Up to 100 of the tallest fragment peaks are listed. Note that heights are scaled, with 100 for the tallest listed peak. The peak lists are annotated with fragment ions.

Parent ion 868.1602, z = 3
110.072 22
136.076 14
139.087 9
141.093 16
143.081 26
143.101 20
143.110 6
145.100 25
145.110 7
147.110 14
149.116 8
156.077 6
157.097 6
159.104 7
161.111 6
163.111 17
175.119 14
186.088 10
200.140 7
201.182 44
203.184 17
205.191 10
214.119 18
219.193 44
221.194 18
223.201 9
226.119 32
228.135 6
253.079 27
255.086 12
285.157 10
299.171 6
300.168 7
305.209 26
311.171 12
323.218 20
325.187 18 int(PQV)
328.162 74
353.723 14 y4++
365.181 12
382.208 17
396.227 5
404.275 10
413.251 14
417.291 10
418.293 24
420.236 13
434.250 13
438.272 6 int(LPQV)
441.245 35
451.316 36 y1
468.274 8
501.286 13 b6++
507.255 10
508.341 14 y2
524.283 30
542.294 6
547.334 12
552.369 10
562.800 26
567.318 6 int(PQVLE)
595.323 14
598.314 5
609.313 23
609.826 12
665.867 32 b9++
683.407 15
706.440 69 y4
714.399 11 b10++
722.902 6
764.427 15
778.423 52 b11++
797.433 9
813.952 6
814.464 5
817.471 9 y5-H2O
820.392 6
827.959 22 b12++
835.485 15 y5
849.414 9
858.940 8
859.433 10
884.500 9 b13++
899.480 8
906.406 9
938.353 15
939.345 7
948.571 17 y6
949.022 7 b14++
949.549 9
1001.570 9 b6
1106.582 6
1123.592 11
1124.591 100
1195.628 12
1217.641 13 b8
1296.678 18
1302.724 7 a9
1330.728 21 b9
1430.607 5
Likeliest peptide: [+304.2054]-SQRPLDSELPQVLEPTGK[+304.2054]
Chance of being right: 0.99
Modified residues: an iTRAQ 8-plex tag on the N-terminus and an iTRAQ 8-plex tag on K18; Monoisotopic mass: 2601.4587 Da; Precursor error: +0.0 ppm; Bond coverage: 10 of 17; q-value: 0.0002; Organism: Penaeus vannamei; Measured neutral mass: 2601.459 Da

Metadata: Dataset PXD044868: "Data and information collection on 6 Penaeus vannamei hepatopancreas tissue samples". The biological source of the sample is Penaeus vannamei. Experimental condition: material: hepatopancreas; treatment: white spot syndrome virus infection; time: 12 h post infection. Protease used: trypsin. Instrument of acquisition: Q Exactive HF.